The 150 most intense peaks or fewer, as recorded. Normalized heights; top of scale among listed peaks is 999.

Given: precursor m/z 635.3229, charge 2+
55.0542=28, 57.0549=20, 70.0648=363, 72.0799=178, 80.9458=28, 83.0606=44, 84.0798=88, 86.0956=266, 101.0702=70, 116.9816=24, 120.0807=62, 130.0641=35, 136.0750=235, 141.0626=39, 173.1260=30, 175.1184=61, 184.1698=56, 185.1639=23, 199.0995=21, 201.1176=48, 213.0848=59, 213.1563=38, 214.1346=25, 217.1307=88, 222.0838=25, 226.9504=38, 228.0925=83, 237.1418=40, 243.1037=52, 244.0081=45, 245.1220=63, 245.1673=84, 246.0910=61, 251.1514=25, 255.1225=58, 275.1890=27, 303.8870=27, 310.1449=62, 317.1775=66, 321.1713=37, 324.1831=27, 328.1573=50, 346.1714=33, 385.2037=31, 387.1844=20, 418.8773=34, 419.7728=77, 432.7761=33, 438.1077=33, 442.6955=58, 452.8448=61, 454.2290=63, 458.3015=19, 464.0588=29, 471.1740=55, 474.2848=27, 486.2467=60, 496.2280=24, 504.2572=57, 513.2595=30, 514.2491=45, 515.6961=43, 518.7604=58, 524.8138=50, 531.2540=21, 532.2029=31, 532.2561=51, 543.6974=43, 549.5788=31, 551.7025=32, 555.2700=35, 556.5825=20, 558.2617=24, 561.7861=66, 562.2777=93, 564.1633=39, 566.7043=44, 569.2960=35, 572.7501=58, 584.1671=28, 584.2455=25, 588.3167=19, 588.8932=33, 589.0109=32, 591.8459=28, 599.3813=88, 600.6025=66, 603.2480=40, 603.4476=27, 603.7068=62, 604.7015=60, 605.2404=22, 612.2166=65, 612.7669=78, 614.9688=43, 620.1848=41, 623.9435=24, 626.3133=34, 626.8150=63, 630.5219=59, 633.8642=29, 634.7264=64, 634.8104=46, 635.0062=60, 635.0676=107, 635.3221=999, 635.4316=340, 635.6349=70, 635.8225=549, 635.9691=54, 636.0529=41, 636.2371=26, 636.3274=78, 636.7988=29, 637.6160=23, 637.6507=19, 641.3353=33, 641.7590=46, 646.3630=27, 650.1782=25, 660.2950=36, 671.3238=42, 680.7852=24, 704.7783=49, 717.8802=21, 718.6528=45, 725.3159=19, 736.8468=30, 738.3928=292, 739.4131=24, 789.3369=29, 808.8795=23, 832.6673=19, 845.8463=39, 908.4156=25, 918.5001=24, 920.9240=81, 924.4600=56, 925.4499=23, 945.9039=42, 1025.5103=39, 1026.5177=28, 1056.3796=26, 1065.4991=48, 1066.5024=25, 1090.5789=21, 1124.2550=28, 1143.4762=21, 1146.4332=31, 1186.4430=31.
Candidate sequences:
* FPTWPHETVR - 99%
Modifications: none
Elemental formula: C60H84N16O15
Mass error: +0.8 ppm
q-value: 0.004
Protein's organism: Haloferax mediterranei
Neutral mass: 1268.631 Da
Termini: one end was not made by the enzyme
Residues whose order the peaks leave open: H6-V9
Ions assigned: y1 = 175.12; y5 = 641.34; y5 2+ = 321.17; y6 = 738.39; y7 = 924.46; y8 = 1025.51; y8 2+ = 513.26; y9 2+ = 561.79; b3 = 346.17; b4 = 532.26; y7-NH3 2+ = 454.23; y8-H2O 2+ = 504.26; b4-H2O = 514.25; a2 = 217.13; precursor-H2O 2+ = 626.31; precursor-NH3 2+ = 626.82; precursor 2+ = 635.32; immonium P = 70.06; immonium V = 72.08; immonium F = 120.08; precursor 2+ iso1 = 635.82; y8 iso1 = 1026.52

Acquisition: The biological material was derived from Haloferax mediterranei ATCC 33500. Digestion protease: trypsin. How were the ions fragmented? By CID.